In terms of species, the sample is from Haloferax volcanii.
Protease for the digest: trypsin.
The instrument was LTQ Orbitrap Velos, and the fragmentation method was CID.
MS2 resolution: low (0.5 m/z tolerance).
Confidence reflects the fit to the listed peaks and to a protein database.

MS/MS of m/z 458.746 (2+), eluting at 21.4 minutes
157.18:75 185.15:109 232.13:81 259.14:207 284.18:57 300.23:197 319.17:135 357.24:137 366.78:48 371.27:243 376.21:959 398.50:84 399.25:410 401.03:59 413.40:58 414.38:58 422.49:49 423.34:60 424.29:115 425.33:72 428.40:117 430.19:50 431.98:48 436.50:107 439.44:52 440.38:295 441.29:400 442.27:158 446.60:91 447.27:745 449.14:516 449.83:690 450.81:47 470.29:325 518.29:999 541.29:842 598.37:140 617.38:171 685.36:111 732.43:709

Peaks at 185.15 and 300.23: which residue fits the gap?
Subtraction gives 115.08, which matches the residue mass of aspartate (D) (115.03).

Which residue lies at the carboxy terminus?
Arginine, symbol R.

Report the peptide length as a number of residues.
10 amino acid residues.

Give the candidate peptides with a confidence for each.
{"ALDVAAGSGR": "99%"}

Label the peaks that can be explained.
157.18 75 n/a
185.15 109 b2
232.13 81 y2
259.14 207 n/a
284.18 57 n/a
300.23 197 b3
319.17 135 y3
357.24 137 n/a
366.78 48 y8++
371.27 243 a4
376.21 959 y4
398.50 84 n/a
399.25 410 b4
401.03 59 n/a
413.40 58 n/a
414.38 58 n/a
422.49 49 n/a
423.34 60 y9++
424.29 115 n/a
425.33 72 n/a
428.40 117 n/a
430.19 50 y5-NH3
431.98 48 n/a
436.50 107 n/a
439.44 52 n/a
440.38 295 n/a
441.29 400 n/a
442.27 158 n/a
446.60 91 n/a
447.27 745 y5
449.14 516 n/a
449.83 690 parent-H2O++
450.81 47 n/a
470.29 325 b5
518.29 999 y6
541.29 842 b6
598.37 140 b7
617.38 171 y7
685.36 111 b8
732.43 709 y8

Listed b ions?
b2, b3, b4, b5, b6, b7 and b8.

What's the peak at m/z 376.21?
m/z 376.21 is assigned as y4, that is, the last 4 residues (GSGR), charge 1+.

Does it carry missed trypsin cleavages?
There are none.